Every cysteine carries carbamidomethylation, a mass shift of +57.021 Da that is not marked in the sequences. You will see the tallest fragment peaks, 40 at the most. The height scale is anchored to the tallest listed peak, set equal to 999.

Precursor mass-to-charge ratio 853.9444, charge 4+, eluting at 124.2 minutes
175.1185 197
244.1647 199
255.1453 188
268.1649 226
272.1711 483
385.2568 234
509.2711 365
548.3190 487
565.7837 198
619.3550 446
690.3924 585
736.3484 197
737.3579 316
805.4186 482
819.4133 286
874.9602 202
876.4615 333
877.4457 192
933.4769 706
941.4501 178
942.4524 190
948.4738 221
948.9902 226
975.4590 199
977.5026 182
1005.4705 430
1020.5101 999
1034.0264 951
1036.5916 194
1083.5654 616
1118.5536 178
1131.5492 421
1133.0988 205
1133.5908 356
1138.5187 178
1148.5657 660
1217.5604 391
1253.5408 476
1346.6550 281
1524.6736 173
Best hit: ATLEQAGLSADKIDHVVFGNVVQSGADAAYLPR, 90%
Theoretical neutral mass: 3411.7423 Da | Mass error: +1.8 ppm | Bond coverage: 14 of 32 | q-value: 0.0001 | Neutral mass: 3411.748 Da
Marked peaks: 175.12 -> y1; 255.15 -> y2-NH3; 268.16 -> b3-H2O; 272.17 -> y2; 385.26 -> y3; 548.32 -> y4; 565.78 -> y11-H2O^2; 619.36 -> y5; 690.39 -> y6; 805.42 -> y7; 874.96 -> b17^2; 876.46 -> y8; 933.48 -> y9; 1020.51 -> y10; 1034.03 -> b20^2; 1083.57 -> b21^2; 1131.55 -> y11-NH3; 1133.10 -> b22^2; 1133.59 -> b22^2+i; 1148.57 -> y11

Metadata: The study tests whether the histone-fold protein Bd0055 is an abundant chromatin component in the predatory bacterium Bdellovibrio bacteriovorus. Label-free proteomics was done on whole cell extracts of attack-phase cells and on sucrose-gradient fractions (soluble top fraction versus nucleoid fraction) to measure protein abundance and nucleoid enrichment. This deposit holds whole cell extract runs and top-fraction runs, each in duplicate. Conditions of this sample: organism: Bdellovibrio bacteriovorus; material: cells; extract: whole cell extract; method: Q Exactive, HCD, 120 min gradient. Digestion was done with trypsin. Precursor fragmentation: HCD.